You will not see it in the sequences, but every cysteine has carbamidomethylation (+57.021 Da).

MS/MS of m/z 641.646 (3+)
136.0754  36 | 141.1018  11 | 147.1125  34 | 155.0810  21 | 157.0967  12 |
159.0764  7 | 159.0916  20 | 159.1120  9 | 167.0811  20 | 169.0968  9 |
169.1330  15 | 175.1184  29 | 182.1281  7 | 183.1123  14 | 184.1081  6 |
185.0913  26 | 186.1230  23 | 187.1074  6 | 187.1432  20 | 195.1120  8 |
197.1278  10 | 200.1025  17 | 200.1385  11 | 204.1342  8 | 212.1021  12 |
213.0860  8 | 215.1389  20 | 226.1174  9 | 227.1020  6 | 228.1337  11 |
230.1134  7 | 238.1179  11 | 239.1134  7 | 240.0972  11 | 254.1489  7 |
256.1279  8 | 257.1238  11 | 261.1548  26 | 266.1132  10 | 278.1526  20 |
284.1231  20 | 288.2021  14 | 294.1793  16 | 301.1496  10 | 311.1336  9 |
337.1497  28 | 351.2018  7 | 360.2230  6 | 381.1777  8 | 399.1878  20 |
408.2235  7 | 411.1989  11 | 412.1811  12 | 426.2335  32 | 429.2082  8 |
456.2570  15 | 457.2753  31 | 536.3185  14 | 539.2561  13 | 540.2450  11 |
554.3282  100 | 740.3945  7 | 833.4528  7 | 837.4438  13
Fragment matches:
* 147.11 = y1
* 186.12 = y2-H2O
* 187.11 = y2-NH3
* 204.13 = y2
* 212.10 = b2-H2O
* 213.09 = b2-NH3
* 230.11 = b2
* 254.15 = int(PVG)
* 261.15 = y3
* 284.12 = b3-NH3
* 294.18 = int(PPV)
* 301.15 = b3
* 351.20 = int(PPVG)
* 360.22 = y4
* 381.18 = int(PGEP)
* 399.19 = int(PSVD)
* 408.22 = int(PPVGG)
* 411.20 = b4-H2O
* 412.18 = b4-NH3
* 429.21 = b4
* 457.28 = y5
* 539.26 = b5-H2O
* 540.25 = b5-NH3
* 554.33 = y6
* 740.39 = y8
* 837.44 = y9
Candidates:
* QTAQQMPSVDPGEPPVGGK | near certain
Elemental formula: C81H131N23O29S
Cleavages seen: 11 of 18

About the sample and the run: The sample was taken from Homo sapiens. Experimental condition: material: urinary exosomes. For digestion, trypsin was used. MS/MS fragmentation: HCD.